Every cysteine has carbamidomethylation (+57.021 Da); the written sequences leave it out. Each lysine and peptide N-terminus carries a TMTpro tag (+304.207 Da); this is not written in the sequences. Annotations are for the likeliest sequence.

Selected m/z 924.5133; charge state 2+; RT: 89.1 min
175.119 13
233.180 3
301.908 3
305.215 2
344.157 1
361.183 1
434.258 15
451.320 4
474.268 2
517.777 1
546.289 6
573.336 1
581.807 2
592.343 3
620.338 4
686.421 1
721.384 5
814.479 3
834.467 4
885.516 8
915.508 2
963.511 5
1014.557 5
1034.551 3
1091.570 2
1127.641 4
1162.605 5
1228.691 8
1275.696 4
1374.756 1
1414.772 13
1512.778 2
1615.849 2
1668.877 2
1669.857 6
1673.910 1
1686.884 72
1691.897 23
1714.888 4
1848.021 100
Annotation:
ion	m/z
y(1)+	175.119
y(3)+	361.183
y(4)+	474.268
y(5)+	573.336
y(6)+	686.421
y(8)+	814.479
y(9)+	885.516
y(10)+	1014.557
y(11)+	1127.641
y(12)+	1228.691
y(13)+	1414.772
b(1)+	434.258
b(2)+	620.338
b(3)+	721.384
b(4)+	834.467
b(5)+	963.511
b(6)+	1034.551
b(7)+	1091.570
b(8)+	1162.605
b(9)+	1275.696
b(10)+	1374.756
b(13)+	1673.910
y(3)-NH3+	344.157
a(2)+	592.343
precursor-H2O++	915.508
precursor+	1848.021
intact tag	305.215
Matches:
1. EWTLEAGALVLADR, 99%
Precursor error: +0.4 ppm
Backbone bonds with an ion: 12 of 13
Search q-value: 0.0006
Measured neutral mass: 1847.012 Da

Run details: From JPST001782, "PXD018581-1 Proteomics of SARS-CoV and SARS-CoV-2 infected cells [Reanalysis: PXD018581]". Conditions of this sample: organism: Homo sapiens; strain: H1299; material: cells. The peptides result from digestion with trypsin. Data acquired on Q Exactive HF-X.